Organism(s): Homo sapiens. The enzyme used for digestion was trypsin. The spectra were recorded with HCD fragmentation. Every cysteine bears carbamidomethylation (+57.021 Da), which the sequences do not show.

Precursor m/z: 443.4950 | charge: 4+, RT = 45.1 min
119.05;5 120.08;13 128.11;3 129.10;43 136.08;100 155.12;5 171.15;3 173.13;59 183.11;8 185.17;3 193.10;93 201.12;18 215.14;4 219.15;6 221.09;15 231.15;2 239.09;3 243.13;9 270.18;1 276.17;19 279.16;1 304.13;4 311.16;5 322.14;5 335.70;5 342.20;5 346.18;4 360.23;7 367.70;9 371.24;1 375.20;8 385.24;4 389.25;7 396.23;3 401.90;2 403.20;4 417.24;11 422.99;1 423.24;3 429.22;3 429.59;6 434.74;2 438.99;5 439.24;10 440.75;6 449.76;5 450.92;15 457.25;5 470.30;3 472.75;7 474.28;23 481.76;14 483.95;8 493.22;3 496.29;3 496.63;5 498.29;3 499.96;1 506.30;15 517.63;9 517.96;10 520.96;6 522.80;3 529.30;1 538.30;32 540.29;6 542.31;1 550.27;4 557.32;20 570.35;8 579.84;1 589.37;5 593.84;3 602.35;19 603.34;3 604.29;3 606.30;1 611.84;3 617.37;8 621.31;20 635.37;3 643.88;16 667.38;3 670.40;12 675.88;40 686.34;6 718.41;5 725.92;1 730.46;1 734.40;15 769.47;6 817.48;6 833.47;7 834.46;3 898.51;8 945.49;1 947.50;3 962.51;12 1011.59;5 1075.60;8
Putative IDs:
  GYTVFKIEVLM(+15.99)NGRK 0.99
Elemental formula: C80H131N21O22S | Calculated mass: 1769.9498 Da | Mass error: +0.6 ppm | Share of listed intensity explained: 85% | Bond coverage: 11 of 14 | Protein match: Sorting nexin-24 (SNX24, Q9Y343) | Protein's organism: Homo sapiens | Observed mass: 1769.951 Da
What each peak is:
y(3) 360.23
y(4) 474.28
y(5) 621.31
y(5)^2 311.16
y(6) 734.40
y(6)^2 367.70
y(7) 833.47
y(7)^2 417.24
y(8) 962.51
y(8)^2 481.76
y(9) 1075.60
y(9)^2 538.30
y(10)^2 602.35
y(10)^3 401.90
y(11)^2 675.88
y(11)^3 450.92
y(12)^3 483.95
y(13)^3 517.63
b(2) 221.09
b(3) 322.14
y(1)-18 129.10
y(4)-17 457.25
y(5)-64 557.32
y(5)-17 604.29
y(5)-64^2 279.16
y(6)-64 670.40
y(6)-64^2 335.70
y(7)-64 769.47
y(7)-64^2 385.24
y(8)-64 898.51
y(8)-17 945.49
y(8)-64^2 449.76
y(8)-18^2 472.75
y(9)-64 1011.59
y(9)-64^2 506.30
y(9)-18^2 529.30
y(10)-64^2 570.35
y(10)-17^2 593.84
y(11)-64^2 643.88
y(11)-17^2 667.38
b(3)-18 304.13
b(4)-18 403.20
b(5)-18 550.27
b(7)-18^2 396.23
a(2) 193.10
p-18^4 438.99
p-17^4 439.24
int. TV-28 173.13
int. TV-18 183.11
int. TV 201.12
int. IE-28 215.14
int. IE 243.13
int. FK 276.17
int. IEV 342.20
int. FKI 389.25
int. KIEV 470.30
immonium F 120.08
immonium Y 136.08
y(13)^3+i 517.96